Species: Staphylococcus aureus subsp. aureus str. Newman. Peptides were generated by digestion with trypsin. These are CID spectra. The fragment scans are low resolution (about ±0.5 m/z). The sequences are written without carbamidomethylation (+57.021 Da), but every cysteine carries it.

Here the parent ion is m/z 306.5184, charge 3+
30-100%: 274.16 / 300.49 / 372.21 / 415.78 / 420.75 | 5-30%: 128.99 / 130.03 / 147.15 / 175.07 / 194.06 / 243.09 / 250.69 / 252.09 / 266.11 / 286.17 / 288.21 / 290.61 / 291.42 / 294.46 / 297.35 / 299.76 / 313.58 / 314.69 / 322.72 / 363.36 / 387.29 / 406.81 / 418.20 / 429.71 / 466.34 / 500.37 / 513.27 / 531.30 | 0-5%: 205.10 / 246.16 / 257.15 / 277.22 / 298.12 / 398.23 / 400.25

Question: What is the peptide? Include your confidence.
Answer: SSDKLIVR - 99%

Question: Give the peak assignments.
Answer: 274.16 y2, 387.29 y3, 194.06 y3++, 500.37 y4, 250.69 y4++, 415.78 y7++, 418.20 b4, 531.30 b5, 266.11 b5++, 322.72 b6++, 513.27 b5-H2O, 147.15 a2, 175.07 b2 or y1, 372.21 y6++ or b7++, 300.49 precursor-H2O+++

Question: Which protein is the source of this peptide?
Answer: Large ribosomal subunit protein uL2 (rplB, A6QJ89), residues 265 to 272.

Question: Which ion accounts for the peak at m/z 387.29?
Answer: Assignment for m/z 387.29: y3, i.e. the last 3 residues (IVR), charge 1+.